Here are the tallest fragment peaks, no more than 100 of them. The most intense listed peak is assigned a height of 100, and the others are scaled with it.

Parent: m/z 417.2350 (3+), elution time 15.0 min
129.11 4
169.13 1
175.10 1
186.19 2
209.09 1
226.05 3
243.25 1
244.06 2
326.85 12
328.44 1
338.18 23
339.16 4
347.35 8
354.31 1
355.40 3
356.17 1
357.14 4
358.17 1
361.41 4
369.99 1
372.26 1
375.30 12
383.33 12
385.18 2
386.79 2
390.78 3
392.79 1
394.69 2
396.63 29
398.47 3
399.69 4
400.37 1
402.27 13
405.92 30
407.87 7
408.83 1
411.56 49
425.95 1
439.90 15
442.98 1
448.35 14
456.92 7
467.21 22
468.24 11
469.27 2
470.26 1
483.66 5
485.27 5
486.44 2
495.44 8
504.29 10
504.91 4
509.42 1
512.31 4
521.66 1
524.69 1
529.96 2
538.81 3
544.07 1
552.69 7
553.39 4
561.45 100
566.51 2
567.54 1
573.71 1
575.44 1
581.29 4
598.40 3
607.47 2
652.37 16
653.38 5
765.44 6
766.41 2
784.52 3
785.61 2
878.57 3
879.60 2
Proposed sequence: KNEIIK[Carbamidomethyl]EYR
Est. probability: 70%
Neutral mass: 1248.683 Da
Ions assigned:
m/z 561.45: y8++
m/z 411.56: prec-H2O+++
m/z 338.18: y2
m/z 467.21: y3
m/z 652.37: y4
m/z 439.90: y6++
m/z 383.33: y5++ or b6-H2O++
m/z 326.85: y4++
m/z 504.29: y7++
m/z 456.92: b7++
m/z 653.38: y4 isotope
m/z 485.27: b4
m/z 581.29: b5-NH3
m/z 598.40: b5
m/z 878.57: y6
m/z 486.44: b4 isotope
m/z 879.60: y6 isotope

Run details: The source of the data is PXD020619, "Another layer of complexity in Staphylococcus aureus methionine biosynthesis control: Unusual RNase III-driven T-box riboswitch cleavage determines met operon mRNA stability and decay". Source species: Staphylococcus aureus subsp. aureus str. Newman. The sample: strain: Newman; material: cells; medium: chemically defined medium without methionine; treatment: methionine addition after methionine deprivation; dose: 10 mM methionine; time: 240 min after methionine addition; method: Orbitrap Elite, label-free. Digestion was done with trypsin. Precursors were fragmented using CID. Fragment masses are of low resolution, good to about 0.5 m/z.